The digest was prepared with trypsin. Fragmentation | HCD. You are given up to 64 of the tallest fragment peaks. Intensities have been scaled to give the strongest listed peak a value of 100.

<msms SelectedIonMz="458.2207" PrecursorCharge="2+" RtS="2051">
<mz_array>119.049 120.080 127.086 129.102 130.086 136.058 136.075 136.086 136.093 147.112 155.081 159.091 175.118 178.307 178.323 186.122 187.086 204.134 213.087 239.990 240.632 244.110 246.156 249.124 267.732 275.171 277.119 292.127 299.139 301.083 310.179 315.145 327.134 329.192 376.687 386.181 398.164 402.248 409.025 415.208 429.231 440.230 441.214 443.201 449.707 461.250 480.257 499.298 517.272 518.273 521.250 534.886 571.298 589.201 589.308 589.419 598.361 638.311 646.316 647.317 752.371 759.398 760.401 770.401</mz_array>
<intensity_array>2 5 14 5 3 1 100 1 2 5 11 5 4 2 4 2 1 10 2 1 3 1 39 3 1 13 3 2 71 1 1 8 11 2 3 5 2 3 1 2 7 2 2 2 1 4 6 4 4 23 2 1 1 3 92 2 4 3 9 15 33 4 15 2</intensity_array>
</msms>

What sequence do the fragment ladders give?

The 2+ precursor ion, m/z 458.2207, has neutral mass 914.427 Da.

y-ion ladder, read starting at the C-terminus, from H2O plus a proton (19.018):
y1 147.112: +128.094 = K
y2 204.134: +57.022 = G
y3 275.171: +71.037 = A
y4 461.250: +186.079 = W
y5 518.273: +57.023 = G
y6 589.308: +71.035 = A
y7 752.371: +163.063 = Y
Last y ion to MH+: 163.06 = Y

It matches YYAGWAGK, which is 914.429 Da by calculation.

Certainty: 99%
Peak identities:
* 147.11 = y1
* 204.13 = y2
* 275.17 = y3
* 461.25 = y4
* 518.27 = y5
* 589.31 = y6
* 752.37 = y7
* 376.69 = y7++
* 327.13 = b2
* 129.10 = y1-H2O
* 130.09 = y1-NH3
* 186.12 = y2-H2O
* 299.14 = a2
* 449.71 = precursor-NH3++
* 244.11 = internal GW
* 292.13 = internal YAG
* 315.15 = internal AGW
* 386.18 = internal AGWA
* 136.08 = imm Y
* 159.09 = imm W